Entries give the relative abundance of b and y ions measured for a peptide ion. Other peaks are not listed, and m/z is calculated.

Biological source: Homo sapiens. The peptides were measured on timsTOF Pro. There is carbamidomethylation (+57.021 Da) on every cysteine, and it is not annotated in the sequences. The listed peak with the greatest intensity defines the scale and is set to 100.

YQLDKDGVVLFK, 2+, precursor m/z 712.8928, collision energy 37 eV
292.129(23.4%) (b2)
294.181(39.7%) (y2)
405.213(36.2%) (b3)
407.265(45.0%) (y3)
506.334(34.4%) (y4)
520.240(26.6%) (b4)
605.402(50.7%) (y5)
648.335(19.5%) (b5)
662.424(78.0%) (y6)
763.362(55.7%) (b6)
777.451(47.2%) (y7)
820.384(22.0%) (b7)
905.545(58.9%) (y8)
919.452(84.8%) (b8)
1018.520(57.8%) (b9)
1020.572(100.0%) (y9)
1131.604(7.8%) (b10)
1133.656(35.8%) (y10)
1278.673(11.0%) (b11)

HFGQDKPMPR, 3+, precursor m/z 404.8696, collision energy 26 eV
272.172(79.6%) (y2)
285.135(45.9%) (b2)
342.156(52.0%) (b3)
403.212(48.0%) (y3)
436.226(3.9%) (y7(2+))
464.737(47.2%) (y8(2+))
470.215(43.3%) (b4)
471.219(17.3%) (b8(2+))
500.265(100.0%) (y4)
585.242(49.8%) (b5)
628.360(17.3%) (y5)
743.387(19.5%) (y6)
928.467(21.6%) (y8)

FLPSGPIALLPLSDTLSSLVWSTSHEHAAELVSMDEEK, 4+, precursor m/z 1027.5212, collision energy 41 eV
502.266(63.3%) (b5)
712.403(52.0%) (b7)
783.440(64.0%) (b8)
837.366(20.0%) (y7)
896.524(78.0%) (b9)
950.450(56.0%) (y8)
1043.463(100.0%) (y18(2+))
1092.997(76.7%) (y19(2+))
1150.530(30.7%) (y10)
1193.055(44.0%) (y21(2+))
1236.571(42.7%) (y22(2+))
1293.113(72.7%) (y23(2+))
1444.666(28.7%) (y26(2+))

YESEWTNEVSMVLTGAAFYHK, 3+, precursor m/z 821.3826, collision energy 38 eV
447.727(93.3%) (y8(2+))
504.269(84.0%) (y9(2+))
509.188(100.0%) (b4)
594.303(54.6%) (y4)
665.341(52.9%) (y5)
736.378(8.4%) (y6)
776.895(61.3%) (y14(2+))
793.399(63.9%) (y7)
894.447(84.0%) (y8)
977.480(47.9%) (y17(2+))
1007.531(21.9%) (y9)
1085.517(73.1%) (y19(2+))
1568.694(47.1%) (b13)

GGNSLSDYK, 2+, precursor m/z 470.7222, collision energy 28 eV
310.176(41.2%) (y2)
425.203(54.3%) (y3)
512.235(61.1%) (y4)
625.319(59.3%) (y5)
712.351(100.0%) (y6)

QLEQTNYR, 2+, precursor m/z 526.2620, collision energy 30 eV
553.273(56.8%) (y4)
681.331(77.4%) (y5)
810.374(100.0%) (y6)
877.405(47.3%) (b7)
923.458(53.4%) (y7)

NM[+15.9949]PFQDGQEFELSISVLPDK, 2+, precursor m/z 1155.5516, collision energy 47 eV
262.086(32.1%) (b2)
359.193(100.0%) (y3)
472.277(26.0%) (y4)
506.207(35.4%) (b4)
571.345(27.2%) (y5)
634.265(67.5%) (b5)
658.377(41.1%) (y6)
749.292(46.3%) (b6)
771.461(21.5%) (y7)
806.314(43.9%) (b7)
858.493(43.9%) (y8)
934.372(18.7%) (b8)
971.577(48.8%) (y9)
1063.415(28.9%) (b9)
1100.620(28.1%) (y10)
1210.483(35.8%) (b10)
1247.688(23.2%) (y11)
1376.731(24.8%) (y12)
1652.726(15.9%) (b14)

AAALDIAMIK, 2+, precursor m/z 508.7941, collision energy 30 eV
391.237(69.3%) (y3)
442.230(50.0%) (b5)
462.274(70.0%) (y4)
555.314(66.4%) (b6)
575.359(48.6%) (y5)
690.385(100.0%) (y6)
803.470(52.9%) (y7)
874.507(27.1%) (y8)

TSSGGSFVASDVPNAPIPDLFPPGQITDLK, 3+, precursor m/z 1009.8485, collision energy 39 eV
375.224(18.8%) (y3)
436.248(22.9%) (y8(2+))
476.271(25.3%) (y4)
477.194(14.5%) (b6)
484.774(67.6%) (y9(2+))
558.308(30.5%) (y10(2+))
589.356(12.9%) (y5)
614.850(25.1%) (y11(2+))
624.262(16.1%) (b7)
717.414(20.4%) (y6)
720.890(57.2%) (y13(2+))
723.331(24.7%) (b8)
774.436(17.9%) (y7)
794.368(47.7%) (b9)
825.959(20.1%) (y15(2+))
861.477(17.7%) (y16(2+))
871.488(44.1%) (y8)
881.400(14.5%) (b10)
967.025(41.4%) (y18(2+))
968.541(100.0%) (y9)
996.427(11.3%) (b11)
1016.559(19.7%) (y19(2+))
1074.073(4.1%) (y20(2+))
1095.495(92.8%) (b12)
1115.609(25.8%) (y10)
1117.589(17.0%) (y21(2+))
1153.107(24.4%) (y22(2+))
1228.694(17.2%) (y11)
1276.176(19.2%) (y24(2+))
1306.591(7.2%) (b14)
1343.721(15.6%) (y12)
1377.628(33.9%) (b15)
1440.773(8.6%) (y13)
1474.681(2.0%) (b16)
1587.765(2.5%) (b17)
1650.910(12.4%) (y15)